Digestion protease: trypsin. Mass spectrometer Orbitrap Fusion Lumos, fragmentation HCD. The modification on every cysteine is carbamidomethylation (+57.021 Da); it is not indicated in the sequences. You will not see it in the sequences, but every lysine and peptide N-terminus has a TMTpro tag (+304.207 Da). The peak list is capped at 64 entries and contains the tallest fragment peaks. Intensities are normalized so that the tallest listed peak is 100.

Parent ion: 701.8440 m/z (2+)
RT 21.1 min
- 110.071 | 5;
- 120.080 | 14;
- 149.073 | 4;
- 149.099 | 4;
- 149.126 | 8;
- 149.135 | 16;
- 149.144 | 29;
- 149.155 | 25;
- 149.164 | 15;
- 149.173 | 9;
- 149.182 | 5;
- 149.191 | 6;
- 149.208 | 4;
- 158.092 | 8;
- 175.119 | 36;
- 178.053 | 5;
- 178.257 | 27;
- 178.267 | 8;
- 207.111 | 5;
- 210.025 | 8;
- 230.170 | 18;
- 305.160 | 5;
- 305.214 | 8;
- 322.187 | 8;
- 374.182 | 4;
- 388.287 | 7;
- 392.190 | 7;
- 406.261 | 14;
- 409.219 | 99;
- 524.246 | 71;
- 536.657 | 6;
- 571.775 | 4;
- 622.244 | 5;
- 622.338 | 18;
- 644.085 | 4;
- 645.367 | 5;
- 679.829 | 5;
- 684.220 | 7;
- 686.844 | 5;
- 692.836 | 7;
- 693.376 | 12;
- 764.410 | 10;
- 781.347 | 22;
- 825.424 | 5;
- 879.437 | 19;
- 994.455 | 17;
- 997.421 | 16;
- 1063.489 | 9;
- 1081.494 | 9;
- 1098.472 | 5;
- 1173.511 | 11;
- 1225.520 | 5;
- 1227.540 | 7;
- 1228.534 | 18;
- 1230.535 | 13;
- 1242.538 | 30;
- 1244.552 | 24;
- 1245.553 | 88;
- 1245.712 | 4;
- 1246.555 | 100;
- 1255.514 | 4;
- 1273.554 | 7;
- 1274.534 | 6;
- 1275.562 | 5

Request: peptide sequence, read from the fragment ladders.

The precursor appears at m/z 701.8440 with charge 2+; its neutral mass is 1401.673 Da.

With water plus a proton (19.018) as the starting point, the y ladder from the C-terminus reads:
y1 175.119: +156.101 = R
y2 322.187: +147.068 = F
y3 409.219: +87.032 = S
y4 524.246: +115.027 = D
y? 781.347: +257.101 = tentatively A + W, or C(+57.02) + P, or E + Q, order unknown
y? 997.421: +216.074 = tentatively D + T, or E + S, order unknown
The gap from the last y ion to the whole peptide (MH+) is 405.26, which corresponds to T with the terminal +304.21

From a start of one proton (1.007), the b ions read from the N-terminal end:
b1 406.261: +405.254 = T with the terminal +304.21
b3 622.338: +216.077 = tentatively D + T, or E + S, order unknown
b4 693.376: +71.038 = A
b5 764.410: +71.034 = A
b6 879.437: +115.027 = D
b7 994.455: +115.018 = D
b8 1081.494: +87.039 = S
Difference between MH+ less water and the last b ion: 303.18 = tentatively F + R, order unknown

Reading, N- to C-terminus: T[gap 216.077]AADDSFR (unresolved stretches are given as masses).

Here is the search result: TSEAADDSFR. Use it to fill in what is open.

216.077 Da is SE, whose residues add up to 216.075.
Calculated mass 1401.670 Da; observed 1401.673 Da.

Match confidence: firm, 99%
Labelled peaks: 175.12 (y1); 322.19 (y2); 409.22 (y3); 524.25 (y4); 781.35 (y7); 997.42 (y9); 406.26 (b1); 622.34 (b3); 693.38 (b4); 764.41 (b5); 879.44 (b6); 994.46 (b7); 1081.49 (b8); 158.09 (y1-NH3); 305.16 (y2-NH3); 392.19 (y3-NH3); 622.24 (y5-NH3); 1063.49 (b8-H2O); 692.84 (p-H2O^2); 120.08 (immonium F); 305.21 (tag ion)